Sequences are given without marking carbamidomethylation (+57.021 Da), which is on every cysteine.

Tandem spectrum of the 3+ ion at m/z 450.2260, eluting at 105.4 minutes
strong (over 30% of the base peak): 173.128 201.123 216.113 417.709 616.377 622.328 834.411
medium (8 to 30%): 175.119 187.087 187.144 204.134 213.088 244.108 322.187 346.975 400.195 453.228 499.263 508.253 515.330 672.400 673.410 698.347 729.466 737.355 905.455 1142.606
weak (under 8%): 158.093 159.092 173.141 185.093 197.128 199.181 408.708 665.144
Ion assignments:
  173.128 internal SI-CO
  417.709 y7²⁺
  216.113 a2
  834.411 y7
  201.123 internal SI
  622.328 y5
  737.355 y6
  175.119 y1
  905.455 y8
  453.228 y8²⁺
  244.108 b2
  213.088 internal PD
  322.187 y2
  159.092 immonium W
  408.708 y7-H2O²⁺
  185.093 internal PD-CO
  158.093 y1-NH3
Suggested sequence: GWSIAPDGDKFR
Assignment confidence: 0.99
PTMs: none | Chemical formula: C61H89N17O18 | Monoisotopic mass: 1347.6571 Da | Bond coverage: 7 of 11 | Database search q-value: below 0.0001 | Protein's organism: Pseudomonas aeruginosa | Observed mass: 1347.656 Da | Order taken from the database: G1-W2, S3-I4, G8-K10

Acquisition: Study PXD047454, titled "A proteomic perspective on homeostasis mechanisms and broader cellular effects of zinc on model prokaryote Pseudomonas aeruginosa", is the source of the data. The sample was obtained from Pseudomonas aeruginosa PAO1. The sample: material: cells; medium: M9 minimal medium; time: 16 h (mid-log phase). Cleaved with trypsin. MS/MS acquired on Q Exactive.